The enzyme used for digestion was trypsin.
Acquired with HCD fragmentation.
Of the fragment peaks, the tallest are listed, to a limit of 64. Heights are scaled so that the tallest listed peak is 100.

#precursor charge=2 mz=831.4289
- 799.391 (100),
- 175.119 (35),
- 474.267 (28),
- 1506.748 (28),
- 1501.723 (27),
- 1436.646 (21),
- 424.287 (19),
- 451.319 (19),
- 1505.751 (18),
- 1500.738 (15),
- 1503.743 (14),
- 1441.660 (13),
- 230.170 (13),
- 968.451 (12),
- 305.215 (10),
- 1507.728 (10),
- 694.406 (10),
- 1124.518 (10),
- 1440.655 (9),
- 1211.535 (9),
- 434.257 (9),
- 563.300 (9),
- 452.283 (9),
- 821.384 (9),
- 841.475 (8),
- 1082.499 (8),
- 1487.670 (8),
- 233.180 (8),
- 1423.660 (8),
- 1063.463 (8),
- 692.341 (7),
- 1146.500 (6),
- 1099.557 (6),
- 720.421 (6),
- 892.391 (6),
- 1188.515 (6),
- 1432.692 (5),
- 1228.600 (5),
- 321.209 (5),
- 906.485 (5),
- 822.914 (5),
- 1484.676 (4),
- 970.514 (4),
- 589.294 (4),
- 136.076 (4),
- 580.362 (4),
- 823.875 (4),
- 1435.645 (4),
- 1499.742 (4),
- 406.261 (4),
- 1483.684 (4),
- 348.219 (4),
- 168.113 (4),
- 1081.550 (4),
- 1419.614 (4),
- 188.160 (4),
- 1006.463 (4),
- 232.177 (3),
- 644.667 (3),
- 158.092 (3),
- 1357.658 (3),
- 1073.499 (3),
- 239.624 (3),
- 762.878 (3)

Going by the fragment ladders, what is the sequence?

Neutral precursor mass: 1660.843 Da, from m/z 831.4289 at charge 2+.

y series, reading in from the C-terminus, initial value water plus a proton (19.018):
y1 451.319: +432.301 = K(+304.21)
y2 580.362: +129.043 = E
y3 694.406: +114.044 = N
y4 841.475: +147.069 = F
y5 970.514: +129.039 = E
y6 1099.557: +129.043 = E
y7 1228.600: +129.043 = E
Step from the final y ion to the whole peptide (MH+): 433.25 = E with the terminal +304.21

b ions, from the N-terminus, starting at a proton (1.007):
b1 434.257: +433.250 = E with the terminal +304.21
b2 563.300: +129.043 = E
b3 692.341: +129.041 = E
b4 821.384: +129.043 = E
b5 968.451: +147.067 = F
b6 1082.499: +114.048 = N
b7 1211.535: +129.036 = E
The whole peptide (MH+ - H2O) lies 432.30 above the last b ion, matching K(+304.21)

Peptide matched to the spectrum: [+304.2071]-EEEEFNEK[+304.2071], computed mass 1660.844 Da.

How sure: 0.99
Fragment ions: 451.319 -> y1+, 968.451 -> b5+, 305.215 -> cleaved tag, 694.406 -> y3+, 1211.535 -> b7+, 434.257 -> b1+, 563.300 -> b2+, 821.384 -> b4+, 841.475 -> y4+, 1082.499 -> b6+, 692.341 -> b3+, 1099.557 -> y6+, 1228.600 -> y7+, 822.914 -> precursor-NH3++, 970.514 -> y5+, 580.362 -> y2+, 406.261 -> a1+, 1081.550 -> y6-H2O+